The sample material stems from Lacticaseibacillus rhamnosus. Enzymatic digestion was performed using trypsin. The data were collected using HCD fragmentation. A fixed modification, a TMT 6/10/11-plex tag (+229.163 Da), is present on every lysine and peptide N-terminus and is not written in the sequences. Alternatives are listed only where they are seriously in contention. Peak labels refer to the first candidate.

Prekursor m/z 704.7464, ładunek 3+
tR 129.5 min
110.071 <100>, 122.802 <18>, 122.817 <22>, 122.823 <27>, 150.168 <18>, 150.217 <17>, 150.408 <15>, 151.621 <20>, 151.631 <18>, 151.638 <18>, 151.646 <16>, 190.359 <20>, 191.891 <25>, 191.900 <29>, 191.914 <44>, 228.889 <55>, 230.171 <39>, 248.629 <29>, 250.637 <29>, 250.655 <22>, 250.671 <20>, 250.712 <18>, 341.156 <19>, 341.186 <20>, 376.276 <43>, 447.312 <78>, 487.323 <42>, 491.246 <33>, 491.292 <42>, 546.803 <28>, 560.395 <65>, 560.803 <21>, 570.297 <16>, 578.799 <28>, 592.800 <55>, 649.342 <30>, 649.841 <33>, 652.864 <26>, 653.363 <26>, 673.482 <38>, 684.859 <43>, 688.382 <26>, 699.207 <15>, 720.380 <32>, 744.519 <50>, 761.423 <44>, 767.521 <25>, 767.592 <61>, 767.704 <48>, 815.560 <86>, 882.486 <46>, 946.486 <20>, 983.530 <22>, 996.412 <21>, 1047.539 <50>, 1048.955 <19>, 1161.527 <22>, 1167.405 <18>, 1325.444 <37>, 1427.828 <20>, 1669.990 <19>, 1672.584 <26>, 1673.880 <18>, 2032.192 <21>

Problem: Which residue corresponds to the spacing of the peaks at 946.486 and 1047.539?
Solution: The residue mass of threonine (T) is 101.048, which matches the gap of 101.053.

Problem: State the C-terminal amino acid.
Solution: Lysine, written K.

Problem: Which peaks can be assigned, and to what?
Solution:
- y1+ +K, 376.28
- y2+ +A, 447.31
- y3+ +I, 560.40
- y4+ +L, 673.48
- y5+ +A, 744.52
- y6+ +A, 815.56
- b6+, 946.49
- b7+ +T, 1047.54
- b8++ +H, 592.80
- b9++ +L, 649.34
- b10++ +A, 684.86
- b11++ +A, 720.38
- b6-CH4SO+, 882.49
- b7-CH4SO+, 983.53
- imm(H), 110.07
- intact tag, 230.17
- b9++ iso1, 649.84

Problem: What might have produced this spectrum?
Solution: M[Oxidation]LNLNDTHLAALIAK, probability 99%